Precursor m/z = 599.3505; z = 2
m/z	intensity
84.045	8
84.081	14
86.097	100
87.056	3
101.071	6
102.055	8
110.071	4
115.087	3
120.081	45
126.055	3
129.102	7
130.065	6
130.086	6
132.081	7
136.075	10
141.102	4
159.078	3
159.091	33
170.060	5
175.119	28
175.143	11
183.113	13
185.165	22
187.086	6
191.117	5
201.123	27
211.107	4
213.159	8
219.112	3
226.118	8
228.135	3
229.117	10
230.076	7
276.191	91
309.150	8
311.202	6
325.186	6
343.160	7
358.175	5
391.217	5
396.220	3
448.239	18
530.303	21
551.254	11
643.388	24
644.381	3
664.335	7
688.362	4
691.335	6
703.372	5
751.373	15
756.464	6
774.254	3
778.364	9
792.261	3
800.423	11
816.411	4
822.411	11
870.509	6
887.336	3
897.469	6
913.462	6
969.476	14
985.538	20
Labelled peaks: imm L/I (86.10); y1 (175.12); y6 (643.39); a2 (185.17); y5 (530.30); y9 (985.54); b2 (213.16); int LDN (343.16); y7 (756.46); y8 (870.51); imm N (87.06)
Candidate sequences:
#1 VLDNLLGNALR: confident, 99%
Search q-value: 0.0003 | Measured neutral mass: 1196.686 Da

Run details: Proteins were subjected to digestion with trypsin. The instrument was Q Exactive, and the fragmentation method was HCD.